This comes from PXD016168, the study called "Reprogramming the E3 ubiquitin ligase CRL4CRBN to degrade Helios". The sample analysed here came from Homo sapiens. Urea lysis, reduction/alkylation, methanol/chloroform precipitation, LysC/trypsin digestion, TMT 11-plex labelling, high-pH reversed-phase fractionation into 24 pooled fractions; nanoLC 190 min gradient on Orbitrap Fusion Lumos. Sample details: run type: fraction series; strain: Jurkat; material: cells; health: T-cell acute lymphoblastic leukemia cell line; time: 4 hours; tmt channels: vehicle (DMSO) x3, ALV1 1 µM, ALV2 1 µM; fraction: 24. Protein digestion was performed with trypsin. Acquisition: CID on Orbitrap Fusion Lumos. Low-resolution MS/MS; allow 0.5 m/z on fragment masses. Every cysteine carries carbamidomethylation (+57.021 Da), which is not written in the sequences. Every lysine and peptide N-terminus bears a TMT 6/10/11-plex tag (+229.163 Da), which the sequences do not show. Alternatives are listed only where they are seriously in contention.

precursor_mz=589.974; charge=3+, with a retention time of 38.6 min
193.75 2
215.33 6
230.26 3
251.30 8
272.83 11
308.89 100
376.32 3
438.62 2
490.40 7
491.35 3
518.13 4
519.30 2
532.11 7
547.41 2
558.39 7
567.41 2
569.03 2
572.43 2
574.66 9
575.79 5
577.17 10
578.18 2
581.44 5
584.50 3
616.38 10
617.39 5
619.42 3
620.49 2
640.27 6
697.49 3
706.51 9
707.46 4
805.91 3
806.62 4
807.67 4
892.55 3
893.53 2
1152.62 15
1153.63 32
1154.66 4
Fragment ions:
- b1++, 193.75
- b2++, 251.30
- b3++, 308.89
- y1, 376.32
- y2, 490.40
- y2 M+1, 491.35
- b6++, 532.11
- y7++, 577.17
- b3, 616.38
- b3 M+1, 617.39
- y3, 619.42
- y4, 706.51
- y4 M+1, 707.46
- y5, 892.55
- y7, 1152.62
Match: RDDPYWSENK, 99%
Modified residues: only the fixed ones
Formula: C73[13C]8H120N18[15N]2O24
Monoisotopic mass: 1766.8993 Da
Share of listed intensity explained: 59%
Backbone bonds with an ion: 8 of 9
Source protein: SAFB-like transcription modulator (SLTM, Q9NWH9)
Protein positions: 736-745
Taxon: Homo sapiens
Neutral mass: 1766.900 Da
Residues the ladder does not order: P4-Y5